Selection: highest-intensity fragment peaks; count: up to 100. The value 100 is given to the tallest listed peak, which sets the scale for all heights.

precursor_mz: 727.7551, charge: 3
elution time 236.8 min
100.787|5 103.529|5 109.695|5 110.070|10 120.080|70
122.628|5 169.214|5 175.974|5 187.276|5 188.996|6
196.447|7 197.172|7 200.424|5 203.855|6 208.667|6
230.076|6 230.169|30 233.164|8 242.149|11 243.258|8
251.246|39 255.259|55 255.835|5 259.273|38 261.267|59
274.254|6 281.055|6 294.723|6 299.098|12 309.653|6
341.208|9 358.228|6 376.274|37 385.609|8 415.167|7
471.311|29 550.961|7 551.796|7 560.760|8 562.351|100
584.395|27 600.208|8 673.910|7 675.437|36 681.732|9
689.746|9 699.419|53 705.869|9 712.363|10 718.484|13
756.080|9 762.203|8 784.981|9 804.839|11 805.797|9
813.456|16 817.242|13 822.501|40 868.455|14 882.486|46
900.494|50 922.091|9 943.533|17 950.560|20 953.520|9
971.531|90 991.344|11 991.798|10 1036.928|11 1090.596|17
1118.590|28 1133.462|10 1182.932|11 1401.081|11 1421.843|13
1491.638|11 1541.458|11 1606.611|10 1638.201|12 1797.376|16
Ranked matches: {"(+229.16)-AGLIDNSAFLQFIWK(+229.16)": "99%"}
Mods: a TMT 6/10/11-plex tag on the N-terminus and a TMT 6/10/11-plex tag on K15
Molecular formula: C99[13C]8H163N21[15N]2O25
Theoretical neutral mass: 2180.2400 Da
Precursor mass error: +1.6 ppm
Matched intensity: 53%
Taxon: Mytilus galloprovincialis
Observed mass: 2180.243 Da
Order not shown by the fragments: A1-G2
Labelled peaks:
376.27,y1+
562.35,y2+
675.44,y3+
822.50,y4+
950.56,y5+
358.23,b2+
471.31,b3+
584.40,b4+
699.42,b5+
813.46,b6+
900.49,b7+
971.53,b8+
1118.59,b9+
882.49,b7-H2O+
953.52,b8-H2O+
943.53,a8+
1090.60,a9+
230.08,int(DN)
242.15,int(LQ)
120.08,Imm-F
230.17,tag ion

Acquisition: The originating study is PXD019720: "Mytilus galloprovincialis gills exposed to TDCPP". In terms of species, the sample is from Mytilus galloprovincialis. Experimental condition: run type: fraction series; material: gills; mixed conditions: control, solvent control (acetone) and TDCPP 10 µg/L at 7 and 28 days; extract: high pH reversed-phase peptide fraction; fraction: fraction 8. Digestion: trypsin. Note that the instrument was LTQ Orbitrap Elite.